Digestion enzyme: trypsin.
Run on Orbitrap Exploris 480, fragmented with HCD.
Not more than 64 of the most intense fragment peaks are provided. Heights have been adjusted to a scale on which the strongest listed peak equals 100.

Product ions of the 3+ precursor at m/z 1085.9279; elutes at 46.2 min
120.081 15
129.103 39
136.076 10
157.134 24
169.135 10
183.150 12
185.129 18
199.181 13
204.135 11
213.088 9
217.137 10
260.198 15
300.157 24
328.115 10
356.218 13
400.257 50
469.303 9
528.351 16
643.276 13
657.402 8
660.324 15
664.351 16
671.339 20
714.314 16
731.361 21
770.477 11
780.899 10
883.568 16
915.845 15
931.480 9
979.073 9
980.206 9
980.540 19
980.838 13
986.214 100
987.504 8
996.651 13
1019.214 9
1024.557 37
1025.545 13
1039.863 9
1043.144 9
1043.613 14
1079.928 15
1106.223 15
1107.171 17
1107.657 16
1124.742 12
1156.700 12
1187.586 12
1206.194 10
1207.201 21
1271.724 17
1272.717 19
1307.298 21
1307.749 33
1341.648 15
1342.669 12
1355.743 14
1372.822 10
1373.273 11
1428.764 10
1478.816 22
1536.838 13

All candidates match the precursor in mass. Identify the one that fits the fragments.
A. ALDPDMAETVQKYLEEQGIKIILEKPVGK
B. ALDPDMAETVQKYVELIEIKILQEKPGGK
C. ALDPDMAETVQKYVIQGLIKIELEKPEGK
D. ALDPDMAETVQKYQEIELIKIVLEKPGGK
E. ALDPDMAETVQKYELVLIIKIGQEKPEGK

A (ALDPDMAETVQKYLEEQGIKIILEKPVGK).

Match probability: 99%
Annotation: 204.14: y2, 400.26: y4, 528.35: y5, 657.40: y6, 770.48: y7, 883.57: y8, 996.65: y9, 1124.74: y10, 979.07: y17++, 1156.70: y20++, 1207.20: y21++, 1271.72: y22++, 1478.82: y26++, 986.21: y26+++, 1024.56: y27+++, 185.13: b2, 300.16: b3, 643.28: b6, 714.31: b7, 1428.76: b25++, 129.10: y1-H2O, 157.13: a2, 1079.93: p-H2O+++, 328.12: int DPD, 356.22: int ILE, 469.30: int IILE, 136.08: immonium Y